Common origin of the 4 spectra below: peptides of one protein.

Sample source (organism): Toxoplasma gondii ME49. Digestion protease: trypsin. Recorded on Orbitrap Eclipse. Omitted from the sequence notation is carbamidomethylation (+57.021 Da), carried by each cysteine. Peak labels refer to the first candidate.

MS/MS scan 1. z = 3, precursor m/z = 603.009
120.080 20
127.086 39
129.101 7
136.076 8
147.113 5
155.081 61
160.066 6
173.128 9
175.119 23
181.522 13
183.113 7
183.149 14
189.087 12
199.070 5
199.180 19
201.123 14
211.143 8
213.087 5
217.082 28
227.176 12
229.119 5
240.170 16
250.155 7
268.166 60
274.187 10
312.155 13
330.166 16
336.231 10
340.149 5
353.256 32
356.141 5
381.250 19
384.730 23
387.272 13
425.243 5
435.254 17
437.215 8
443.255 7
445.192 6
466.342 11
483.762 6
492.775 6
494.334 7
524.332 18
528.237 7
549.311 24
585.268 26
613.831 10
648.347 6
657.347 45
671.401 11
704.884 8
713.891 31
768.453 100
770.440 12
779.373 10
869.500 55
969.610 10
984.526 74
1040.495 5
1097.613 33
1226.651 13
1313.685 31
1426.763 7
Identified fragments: 175.12 (y1); 274.19 (y2); 387.27 (y3); 524.33 (y4); 671.40 (y5); 768.45 (y6); 384.73 (y6++); 869.50 (y7); 435.25 (y7++); 984.53 (y8); 1097.61 (y9); 549.31 (y9++); 1226.65 (y10); 613.83 (y10++); 1313.69 (y11); 657.35 (y11++); 1426.76 (y12); 713.89 (y12++); 770.44 (y13++); 155.08 (b2); 268.17 (b3); 381.25 (b4); 494.33 (b5); 483.76 (y8-H2O++); 648.35 (y11-H2O++); 704.88 (y12-H2O++); 250.16 (b3-H2O); 127.09 (a2); 240.17 (a3); 353.26 (a4); 466.34 (a5); 173.13 (internal LS-CO); 183.11 (internal LS-H2O); 183.15 (internal PL-CO); 189.09 (internal SE-CO); 199.07 (internal SE-H2O); 199.18 (internal LL-CO); 201.12 (internal LS); 211.14 (internal PL); 217.08 (internal SE); 227.18 (internal LL); 229.12 (internal LD); 312.16 (internal LSE-H2O); 330.17 (internal LSE); 445.19 (internal SELD); 120.08 (immonium F)
Match: GPLLLSELDTPFHLVR (0.99)

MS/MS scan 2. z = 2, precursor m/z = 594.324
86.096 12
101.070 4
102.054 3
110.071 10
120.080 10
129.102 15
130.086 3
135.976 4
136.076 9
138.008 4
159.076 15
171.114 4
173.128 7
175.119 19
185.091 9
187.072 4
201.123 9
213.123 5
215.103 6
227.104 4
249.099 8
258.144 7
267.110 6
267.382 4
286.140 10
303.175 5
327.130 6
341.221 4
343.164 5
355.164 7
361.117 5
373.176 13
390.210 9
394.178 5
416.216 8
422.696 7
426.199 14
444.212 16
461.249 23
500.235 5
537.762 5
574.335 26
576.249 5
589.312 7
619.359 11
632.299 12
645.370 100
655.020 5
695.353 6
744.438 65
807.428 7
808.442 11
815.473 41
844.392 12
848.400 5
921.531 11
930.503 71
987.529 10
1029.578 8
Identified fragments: 175.12 (y1); 303.18 (y2); 390.21 (y3); 461.25 (y4); 574.34 (y5); 645.37 (y6); 744.44 (y7); 815.47 (y8); 930.50 (y9); 1029.58 (y10); 159.08 (b2); 258.14 (b3); 373.18 (b4); 444.21 (b5); 355.16 (b4-H2O); 426.20 (b5-H2O); 416.22 (a5); 171.11 (internal AV); 187.07 (internal DA); 215.10 (internal VD); 286.14 (internal VDA); 343.16 (internal GVDA); 86.10 (immonium L/I); 101.07 (immonium Q)
Match: TGVDAVALASQR (0.99)

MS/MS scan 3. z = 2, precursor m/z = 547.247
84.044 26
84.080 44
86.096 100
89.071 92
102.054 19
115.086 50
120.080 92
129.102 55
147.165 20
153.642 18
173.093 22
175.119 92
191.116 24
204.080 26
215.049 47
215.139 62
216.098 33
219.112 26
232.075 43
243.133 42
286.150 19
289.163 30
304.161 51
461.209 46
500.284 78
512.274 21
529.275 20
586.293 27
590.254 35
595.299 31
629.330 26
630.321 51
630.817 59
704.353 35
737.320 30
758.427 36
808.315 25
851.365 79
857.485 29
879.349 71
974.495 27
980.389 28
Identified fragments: 175.12 (y1); 289.16 (y3); 461.21 (y5); 590.25 (y6); 737.32 (y7); 851.37 (y8); 243.13 (b2); 215.14 (a2); 84.04 (immonium E-H2O); 86.10 (immonium L/I); 102.05 (immonium E); 120.08 (immonium F)
Match: LENFEGDGGR (0.99)

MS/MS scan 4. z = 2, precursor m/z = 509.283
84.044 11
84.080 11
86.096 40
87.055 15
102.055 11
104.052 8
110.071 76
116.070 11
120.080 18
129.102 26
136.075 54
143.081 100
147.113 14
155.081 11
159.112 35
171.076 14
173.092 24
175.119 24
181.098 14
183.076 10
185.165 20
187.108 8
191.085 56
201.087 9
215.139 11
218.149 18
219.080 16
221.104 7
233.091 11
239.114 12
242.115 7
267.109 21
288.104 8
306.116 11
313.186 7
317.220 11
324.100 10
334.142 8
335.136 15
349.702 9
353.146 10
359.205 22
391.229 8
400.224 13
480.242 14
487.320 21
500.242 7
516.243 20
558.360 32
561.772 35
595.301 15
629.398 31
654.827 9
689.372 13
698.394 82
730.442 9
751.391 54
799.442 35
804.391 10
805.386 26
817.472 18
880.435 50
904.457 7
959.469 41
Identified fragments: 147.11 (y1); 218.15 (y2); 317.22 (y3); 487.32 (y5); 558.36 (y6); 629.40 (y7); 730.44 (y8); 817.47 (y9); 201.09 (b2); 129.10 (y1-H2O); 183.08 (b2-H2O); 102.06 (a1); 173.09 (a2); 84.04 (immonium E-H2O); 84.08 (immonium K-NH3); 86.10 (immonium L/I)
Match: EASTAAGLVAK (0.99)

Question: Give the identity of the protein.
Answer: Uncharacterized protein (TGME49_247050, S8EV82).